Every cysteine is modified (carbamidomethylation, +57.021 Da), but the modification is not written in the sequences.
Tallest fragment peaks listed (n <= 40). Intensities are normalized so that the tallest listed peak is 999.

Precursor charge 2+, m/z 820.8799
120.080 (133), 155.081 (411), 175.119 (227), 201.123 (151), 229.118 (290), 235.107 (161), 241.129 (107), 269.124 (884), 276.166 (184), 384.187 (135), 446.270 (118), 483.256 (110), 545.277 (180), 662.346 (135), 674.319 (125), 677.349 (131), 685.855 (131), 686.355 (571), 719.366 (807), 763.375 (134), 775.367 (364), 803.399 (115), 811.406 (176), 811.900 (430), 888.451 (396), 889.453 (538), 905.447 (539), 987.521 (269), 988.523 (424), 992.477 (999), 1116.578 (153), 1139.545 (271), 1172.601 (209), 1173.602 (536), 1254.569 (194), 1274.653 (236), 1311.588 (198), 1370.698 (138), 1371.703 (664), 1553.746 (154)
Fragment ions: 175.119 is y1 +R | 276.166 is y2 +T | 446.270 is y4 +AV | 662.346 is y6 +SE | 719.366 is y7 +G | 905.447 is y8 +W | 992.477 is y9 +S | 1139.545 is y10 +F | 1254.569 is y11 +N[Deamidated] | 1311.588 is y12 +G | 229.118 is b2 +LD | 201.123 is a2 | 120.080 is Imm-F
Assignment: LDTGN[Deamidated]FSWGSEAVTR
Match confidence: very high, 99%
Modified residues: deamidation on N5 | Molecular formula: C71H105N19O26 | Monoisotopic mass: 1639.7478 Da | Error: -1.6 ppm | Backbone bonds with an ion: 11 of 14 | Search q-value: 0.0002 | Protein match: 40S ribosomal protein S8 (AXG93_4343s1180, A0A176VVF4) | Protein positions: 61-75 | Precursor neutral mass: 1639.745 Da

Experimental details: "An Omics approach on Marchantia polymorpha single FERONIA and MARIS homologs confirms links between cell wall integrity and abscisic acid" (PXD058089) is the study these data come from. The sample material stems from Marchantia polymorpha. Experimental condition: run type: fraction series; material: thallus with rhizoids; pooled conditions: Tak-1, Tak-2, Mpfer-1, Mpmri-1; extract: strong cation exchange fractionation; fraction: SCX fraction 5. Enzyme: trypsin. Acquisition: HCD on Q Exactive Plus.